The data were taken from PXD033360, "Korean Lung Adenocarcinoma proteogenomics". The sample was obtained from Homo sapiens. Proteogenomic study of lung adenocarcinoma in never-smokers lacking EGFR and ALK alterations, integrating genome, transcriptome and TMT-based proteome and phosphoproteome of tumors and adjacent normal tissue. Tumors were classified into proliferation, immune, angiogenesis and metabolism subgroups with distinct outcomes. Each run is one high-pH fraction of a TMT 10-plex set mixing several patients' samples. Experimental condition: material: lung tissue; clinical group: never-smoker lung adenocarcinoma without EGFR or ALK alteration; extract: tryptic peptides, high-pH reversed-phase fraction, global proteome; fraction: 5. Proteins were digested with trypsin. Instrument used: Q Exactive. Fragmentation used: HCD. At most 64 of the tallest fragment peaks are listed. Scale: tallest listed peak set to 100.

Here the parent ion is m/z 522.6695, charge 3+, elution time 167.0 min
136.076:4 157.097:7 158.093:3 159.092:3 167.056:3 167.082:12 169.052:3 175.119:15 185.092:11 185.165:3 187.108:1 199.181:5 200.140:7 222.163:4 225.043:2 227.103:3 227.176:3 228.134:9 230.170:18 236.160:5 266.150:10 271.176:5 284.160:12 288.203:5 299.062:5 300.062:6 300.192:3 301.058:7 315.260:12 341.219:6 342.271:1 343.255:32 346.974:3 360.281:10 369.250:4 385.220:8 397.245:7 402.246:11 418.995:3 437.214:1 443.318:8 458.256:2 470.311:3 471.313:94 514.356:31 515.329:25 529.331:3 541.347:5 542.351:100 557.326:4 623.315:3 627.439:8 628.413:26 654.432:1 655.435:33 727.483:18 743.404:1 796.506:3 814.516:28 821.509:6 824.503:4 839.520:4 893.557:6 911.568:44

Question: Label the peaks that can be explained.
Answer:
157.10 internal PS-CO
158.09 y1-NH3
167.08 internal PS-H2O
175.12 y1
185.09 internal PS
187.11 internal SV
199.18 internal LI-CO
200.14 internal IN-CO
227.18 internal LI
228.13 internal IN
230.17 intact tag
266.15 internal PSV-H2O
271.18 y2-NH3
284.16 internal PSV
288.20 y2
300.19 internal SVL
315.26 a1
341.22 internal LIN
343.26 b1
385.22 y3-NH3
397.25 internal LPSV
402.25 y3
443.32 a2
471.31 b2
514.36 a3
515.33 y4
542.35 b3
627.44 a4
628.41 y5
655.44 b4
727.48 y6
796.51 y7-H2O
814.52 y7
821.51 b6-H2O
839.52 b6
893.56 y8-H2O
911.57 y8

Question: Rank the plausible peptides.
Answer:
- (tmt)-IQALPSVLINIR | 0.99

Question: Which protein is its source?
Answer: Basement membrane-specific heparan sulfate proteoglycan core protein (HSPG2, P98160), residues 3483 to 3494.

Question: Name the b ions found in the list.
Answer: b1, b2, b3, b4 and b6.